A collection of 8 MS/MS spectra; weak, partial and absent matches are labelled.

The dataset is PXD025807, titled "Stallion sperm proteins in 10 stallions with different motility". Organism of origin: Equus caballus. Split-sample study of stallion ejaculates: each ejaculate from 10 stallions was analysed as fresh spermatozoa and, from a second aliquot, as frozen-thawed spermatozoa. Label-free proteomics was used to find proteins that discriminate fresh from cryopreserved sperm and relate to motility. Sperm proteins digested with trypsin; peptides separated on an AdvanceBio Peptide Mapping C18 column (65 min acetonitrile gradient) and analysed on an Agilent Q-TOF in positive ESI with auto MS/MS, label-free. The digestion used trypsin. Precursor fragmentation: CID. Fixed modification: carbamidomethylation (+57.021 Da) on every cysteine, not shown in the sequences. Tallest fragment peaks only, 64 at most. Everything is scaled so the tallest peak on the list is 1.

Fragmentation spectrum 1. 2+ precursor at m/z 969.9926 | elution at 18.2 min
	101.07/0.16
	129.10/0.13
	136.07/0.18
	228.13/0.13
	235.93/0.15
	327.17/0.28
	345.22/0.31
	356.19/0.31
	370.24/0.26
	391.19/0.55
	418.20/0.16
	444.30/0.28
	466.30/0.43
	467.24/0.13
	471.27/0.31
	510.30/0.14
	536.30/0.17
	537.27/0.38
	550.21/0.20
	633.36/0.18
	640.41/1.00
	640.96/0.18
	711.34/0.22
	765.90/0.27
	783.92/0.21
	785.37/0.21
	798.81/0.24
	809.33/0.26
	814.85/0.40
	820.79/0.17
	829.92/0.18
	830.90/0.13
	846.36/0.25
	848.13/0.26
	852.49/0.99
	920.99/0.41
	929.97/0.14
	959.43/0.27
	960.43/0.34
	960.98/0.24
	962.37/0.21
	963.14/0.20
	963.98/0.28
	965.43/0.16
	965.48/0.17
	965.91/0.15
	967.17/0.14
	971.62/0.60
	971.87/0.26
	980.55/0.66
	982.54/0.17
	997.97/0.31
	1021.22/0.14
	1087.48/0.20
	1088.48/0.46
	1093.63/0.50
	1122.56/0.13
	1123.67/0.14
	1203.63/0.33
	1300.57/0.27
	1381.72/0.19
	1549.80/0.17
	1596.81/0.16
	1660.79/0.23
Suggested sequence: YVQACSHLQPDPVVGLR
How sure: good, 90%
Chemical formula: C85H135N25O25S
Precursor neutral mass: 1937.971 Da
Assigned peaks:
immonium Q 101.07
y3 345.22
b3 391.19
y4 444.30
int PVVGL 466.30
y6 640.41
y14-H2O++ 765.90
y15-H2O++ 829.92
b7 846.36
y8 852.49
b8 959.43
prec-H2O++ 960.98
y9 980.55
b9 1087.48
y10 1093.63

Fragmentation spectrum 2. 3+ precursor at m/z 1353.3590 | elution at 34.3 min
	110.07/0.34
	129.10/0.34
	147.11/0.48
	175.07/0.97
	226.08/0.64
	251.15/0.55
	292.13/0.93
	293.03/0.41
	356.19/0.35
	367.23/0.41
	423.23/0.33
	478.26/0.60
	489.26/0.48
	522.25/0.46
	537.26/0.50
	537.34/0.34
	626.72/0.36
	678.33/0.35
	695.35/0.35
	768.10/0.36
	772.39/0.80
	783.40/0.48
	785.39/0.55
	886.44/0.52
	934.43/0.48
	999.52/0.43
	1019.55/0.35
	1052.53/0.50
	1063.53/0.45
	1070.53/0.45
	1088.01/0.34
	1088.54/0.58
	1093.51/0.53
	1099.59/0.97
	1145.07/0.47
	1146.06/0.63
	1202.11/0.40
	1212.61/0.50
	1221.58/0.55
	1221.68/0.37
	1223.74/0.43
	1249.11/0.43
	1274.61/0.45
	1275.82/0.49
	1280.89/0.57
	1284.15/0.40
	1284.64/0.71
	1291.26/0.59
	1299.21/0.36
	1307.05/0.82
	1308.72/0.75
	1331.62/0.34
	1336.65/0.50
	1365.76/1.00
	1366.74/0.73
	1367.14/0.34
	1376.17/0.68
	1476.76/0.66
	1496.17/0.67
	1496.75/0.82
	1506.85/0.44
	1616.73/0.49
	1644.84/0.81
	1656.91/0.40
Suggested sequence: ALNEINQFYQKFPQYLQYLYQGPIVLNPWDQVK
How sure: good, 90%
Chemical formula: C194H281N45O51
Precursor neutral mass: 4057.055 Da
Assigned peaks:
y1-H2O 129.10
y1 147.11
int INQ 356.19
int GPIV 367.23
y4 489.26
int PIVLN 537.34
y6 772.39
b7 783.40
y7 886.44
y8 999.52
b17++ 1063.53
b9 1093.51
b18++ 1145.07
b10 1221.58
b20-NH3++ 1274.61
y11 1308.72
y12 1365.76
b22-NH3++ 1367.14
y13-NH3 1476.76
b12 1496.75

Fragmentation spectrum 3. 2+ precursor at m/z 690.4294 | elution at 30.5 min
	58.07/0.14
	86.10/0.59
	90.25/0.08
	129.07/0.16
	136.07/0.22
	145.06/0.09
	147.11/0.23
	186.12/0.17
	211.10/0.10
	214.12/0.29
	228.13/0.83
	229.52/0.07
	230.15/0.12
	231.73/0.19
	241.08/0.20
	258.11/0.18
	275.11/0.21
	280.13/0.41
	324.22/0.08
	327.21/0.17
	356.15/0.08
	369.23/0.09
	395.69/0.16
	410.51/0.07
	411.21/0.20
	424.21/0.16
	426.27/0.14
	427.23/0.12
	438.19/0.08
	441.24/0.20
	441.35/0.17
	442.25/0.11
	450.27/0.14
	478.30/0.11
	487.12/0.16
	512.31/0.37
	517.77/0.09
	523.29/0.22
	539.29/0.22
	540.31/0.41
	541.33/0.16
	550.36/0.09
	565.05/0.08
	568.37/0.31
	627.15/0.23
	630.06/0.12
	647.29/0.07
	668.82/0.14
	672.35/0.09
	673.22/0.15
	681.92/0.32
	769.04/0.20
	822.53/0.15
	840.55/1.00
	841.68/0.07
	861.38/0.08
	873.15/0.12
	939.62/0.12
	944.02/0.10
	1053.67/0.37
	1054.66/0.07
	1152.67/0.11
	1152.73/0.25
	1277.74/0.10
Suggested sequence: LNVNVPLIGSLLK
How sure: good, 90%
Chemical formula: C64H114N16O17
Precursor neutral mass: 1378.844 Da
Assigned peaks:
immonium L/I 86.10
int GS 145.06
y1 147.11
int NV-CO 186.12
b2-NH3 211.10
int NV 214.12
b2 228.13
b4-NH3 424.21
int NVNV 427.23
b4 441.24
b5-NH3 523.29
b5 540.31
prec-NH3++ 681.92
y8-H2O 822.53
y8 840.55
y9 939.62
y10 1053.67
y11 1152.73

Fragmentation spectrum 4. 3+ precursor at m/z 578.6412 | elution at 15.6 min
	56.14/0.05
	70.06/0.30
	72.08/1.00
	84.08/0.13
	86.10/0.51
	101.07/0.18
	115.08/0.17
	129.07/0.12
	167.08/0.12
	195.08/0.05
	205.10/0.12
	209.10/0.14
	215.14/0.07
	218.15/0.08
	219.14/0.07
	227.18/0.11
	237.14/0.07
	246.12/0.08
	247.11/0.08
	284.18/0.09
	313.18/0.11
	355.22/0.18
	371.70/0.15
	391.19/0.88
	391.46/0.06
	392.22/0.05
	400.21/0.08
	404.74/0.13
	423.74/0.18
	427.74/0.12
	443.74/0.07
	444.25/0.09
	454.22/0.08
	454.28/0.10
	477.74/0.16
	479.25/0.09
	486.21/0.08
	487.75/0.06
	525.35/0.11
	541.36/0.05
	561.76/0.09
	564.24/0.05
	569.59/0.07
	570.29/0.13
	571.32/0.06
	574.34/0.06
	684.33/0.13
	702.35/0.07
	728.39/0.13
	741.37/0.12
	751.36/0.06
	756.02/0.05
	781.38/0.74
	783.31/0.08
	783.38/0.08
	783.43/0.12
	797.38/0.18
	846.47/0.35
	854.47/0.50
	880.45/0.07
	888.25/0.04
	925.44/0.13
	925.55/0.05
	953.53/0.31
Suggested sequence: LLRDDVAAVPDDVHAK
How sure: good, 90%
Chemical formula: C75H124N22O25
Precursor neutral mass: 1732.902 Da
Assigned peaks:
immonium P 70.06
immonium V 72.08
immonium K-NH3 84.08
immonium L/I 86.10
int HA 209.10
y2 218.15
b2 227.18
y7++ 391.19
b7++ 392.22
b8++ 427.74
y4 454.28
int PDDVH 564.24
y6 684.33
y7 781.38
b7 783.43
b8 854.47
y8 880.45
a9 925.55
b9 953.53

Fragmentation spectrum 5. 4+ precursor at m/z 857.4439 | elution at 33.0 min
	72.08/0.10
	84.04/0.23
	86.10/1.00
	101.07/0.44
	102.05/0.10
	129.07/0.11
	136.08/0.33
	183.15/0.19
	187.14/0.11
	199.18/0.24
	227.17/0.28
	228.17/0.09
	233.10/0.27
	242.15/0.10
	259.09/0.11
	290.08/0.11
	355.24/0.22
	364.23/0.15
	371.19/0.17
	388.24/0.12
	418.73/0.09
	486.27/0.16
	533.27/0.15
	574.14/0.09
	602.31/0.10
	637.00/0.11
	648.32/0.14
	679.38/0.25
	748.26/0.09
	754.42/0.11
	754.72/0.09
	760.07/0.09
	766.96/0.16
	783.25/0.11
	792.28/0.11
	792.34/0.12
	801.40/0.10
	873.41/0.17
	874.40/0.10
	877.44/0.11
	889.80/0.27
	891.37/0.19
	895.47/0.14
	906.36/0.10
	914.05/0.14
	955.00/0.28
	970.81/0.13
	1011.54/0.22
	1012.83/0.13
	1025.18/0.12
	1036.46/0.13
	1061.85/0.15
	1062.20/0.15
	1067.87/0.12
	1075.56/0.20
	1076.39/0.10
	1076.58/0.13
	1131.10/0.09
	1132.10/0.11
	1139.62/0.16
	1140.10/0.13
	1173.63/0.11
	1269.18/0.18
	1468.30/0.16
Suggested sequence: ILQMEEEYIQQLCEDIIHLKPDVVITEK
How sure: good, 90%
Chemical formula: C152H248N36O49S2
Precursor neutral mass: 3425.746 Da
Assigned peaks:
immonium V 72.08
immonium E-H2O 84.04
immonium L/I 86.10
immonium Q 101.07
immonium E 102.05
immonium Y 136.08
a2 199.18
b2 227.17
b3 355.24
int IIH 364.23
b4 486.27
y16+++ 637.00
y19+++ 760.07
b7 873.41
y16++ 955.00
y17++ 1011.54
b8 1036.46
y18++ 1075.56
y19-NH3++ 1131.10
y19++ 1139.62
y21-NH3++ 1269.18

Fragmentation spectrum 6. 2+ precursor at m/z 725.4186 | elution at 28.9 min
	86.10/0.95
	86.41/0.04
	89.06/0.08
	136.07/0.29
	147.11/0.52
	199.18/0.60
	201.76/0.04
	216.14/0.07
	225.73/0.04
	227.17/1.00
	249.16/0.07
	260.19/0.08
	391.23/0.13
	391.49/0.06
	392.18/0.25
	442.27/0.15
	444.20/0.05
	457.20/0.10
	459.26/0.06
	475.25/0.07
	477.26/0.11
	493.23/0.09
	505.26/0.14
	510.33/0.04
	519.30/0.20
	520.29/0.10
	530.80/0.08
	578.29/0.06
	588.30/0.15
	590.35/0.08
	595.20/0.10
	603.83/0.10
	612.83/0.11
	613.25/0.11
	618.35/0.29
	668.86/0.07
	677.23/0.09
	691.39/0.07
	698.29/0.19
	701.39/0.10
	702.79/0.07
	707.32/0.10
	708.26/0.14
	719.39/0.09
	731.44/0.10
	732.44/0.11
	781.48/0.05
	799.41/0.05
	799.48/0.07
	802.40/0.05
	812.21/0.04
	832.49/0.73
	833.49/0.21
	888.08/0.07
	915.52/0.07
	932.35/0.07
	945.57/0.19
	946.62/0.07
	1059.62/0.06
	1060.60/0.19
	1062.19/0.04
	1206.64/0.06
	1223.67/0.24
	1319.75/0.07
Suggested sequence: LLYDITIVQMIK
How sure: firm, 99%
Chemical formula: C68H116N14O18S
Precursor neutral mass: 1448.823 Da
Assigned peaks:
immonium L/I 86.10
immonium Y 136.07
y1 147.11
a2 199.18
b2 227.17
y2 260.19
y3 391.23
int LYD 392.18
b4 505.26
y4 519.30
y9++ 530.80
a5 590.35
y10-NH3++ 603.83
b5 618.35
b6-H2O 701.39
b6 719.39
y6 731.44
b7 832.49
y8 945.57
b9 1059.62
y9 1060.60
y10-NH3 1206.64
y10 1223.67
y11-NH3 1319.75

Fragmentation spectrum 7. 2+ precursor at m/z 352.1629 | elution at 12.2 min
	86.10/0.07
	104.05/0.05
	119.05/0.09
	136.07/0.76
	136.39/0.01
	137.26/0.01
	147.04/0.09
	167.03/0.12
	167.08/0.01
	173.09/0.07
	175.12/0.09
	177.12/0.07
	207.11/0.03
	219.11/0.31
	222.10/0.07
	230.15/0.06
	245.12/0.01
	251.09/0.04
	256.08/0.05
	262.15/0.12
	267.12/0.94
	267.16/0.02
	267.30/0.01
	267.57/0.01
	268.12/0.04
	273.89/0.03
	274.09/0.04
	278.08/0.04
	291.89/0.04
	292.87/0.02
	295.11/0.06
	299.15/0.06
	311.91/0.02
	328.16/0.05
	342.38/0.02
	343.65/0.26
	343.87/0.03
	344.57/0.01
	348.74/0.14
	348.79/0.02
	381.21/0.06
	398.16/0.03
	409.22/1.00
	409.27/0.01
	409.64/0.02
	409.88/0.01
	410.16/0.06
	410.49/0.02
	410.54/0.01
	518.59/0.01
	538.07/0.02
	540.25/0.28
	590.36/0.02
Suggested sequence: unassigned
Precursor neutral mass: 702.311 Da

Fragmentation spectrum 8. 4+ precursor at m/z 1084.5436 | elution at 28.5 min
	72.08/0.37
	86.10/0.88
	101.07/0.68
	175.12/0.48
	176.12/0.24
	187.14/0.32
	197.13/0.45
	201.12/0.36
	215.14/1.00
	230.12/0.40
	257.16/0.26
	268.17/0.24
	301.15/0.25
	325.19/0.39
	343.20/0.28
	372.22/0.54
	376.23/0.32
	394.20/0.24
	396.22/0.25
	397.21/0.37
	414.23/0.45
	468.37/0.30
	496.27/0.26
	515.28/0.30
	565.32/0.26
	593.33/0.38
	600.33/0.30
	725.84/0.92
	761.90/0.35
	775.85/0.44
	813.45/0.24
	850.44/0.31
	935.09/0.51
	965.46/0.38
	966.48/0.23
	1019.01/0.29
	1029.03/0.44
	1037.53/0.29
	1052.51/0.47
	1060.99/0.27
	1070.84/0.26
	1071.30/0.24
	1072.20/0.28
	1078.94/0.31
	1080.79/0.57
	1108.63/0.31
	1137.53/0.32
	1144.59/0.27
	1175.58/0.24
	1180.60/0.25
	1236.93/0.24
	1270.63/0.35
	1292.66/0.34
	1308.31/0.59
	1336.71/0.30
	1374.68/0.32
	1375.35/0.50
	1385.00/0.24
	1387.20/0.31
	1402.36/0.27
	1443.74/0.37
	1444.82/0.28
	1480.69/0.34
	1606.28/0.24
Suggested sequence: unassigned
Precursor neutral mass: 4334.145 Da